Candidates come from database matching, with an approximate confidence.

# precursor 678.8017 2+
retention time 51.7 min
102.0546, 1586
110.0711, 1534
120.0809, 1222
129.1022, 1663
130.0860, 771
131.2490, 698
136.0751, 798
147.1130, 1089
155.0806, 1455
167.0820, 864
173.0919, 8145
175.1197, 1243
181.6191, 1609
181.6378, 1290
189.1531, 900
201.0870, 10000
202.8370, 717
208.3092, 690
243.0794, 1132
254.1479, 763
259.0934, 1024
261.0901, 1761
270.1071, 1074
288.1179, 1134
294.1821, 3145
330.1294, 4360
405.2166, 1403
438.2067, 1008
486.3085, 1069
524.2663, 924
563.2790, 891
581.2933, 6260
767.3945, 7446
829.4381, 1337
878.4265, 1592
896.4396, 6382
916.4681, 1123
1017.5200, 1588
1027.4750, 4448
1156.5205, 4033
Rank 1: AEEMESVGTEFK, probability 99%
Modifications: none; Chemical formula: C57H89N13O23S; Error: -2.0 ppm; Cleavages seen: 8 of 11
Marked peaks:
E immonium 102.0546
F immonium 120.0809
y1-H2O 129.1022
y1-NH3 130.0860
y1 147.1130
a2 173.0919
b2 201.0870
int(EM-H2O) 243.0794
int(EE) 259.0934
int(EM) 261.0901
int(GTE-H2O) 270.1071
int(GTE) 288.1179
y2 294.1821
b3 330.1294
y3-H2O 405.2166
y4 524.2663
y5-H2O 563.2790
y5 581.2933
y7 767.3945
y8-H2O 878.4265
y8 896.4396
y9 1027.4750
y10 1156.5205

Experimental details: The material is from Arabidopsis thaliana. Conditions of this sample: genotype: DCS3 overexpression (HA tag); treatment: immunoprecipitation bait DCS3 (HA tag). Digestion protease: trypsin. Mass spectrometer: Orbitrap Fusion. Fragmentation method: HCD.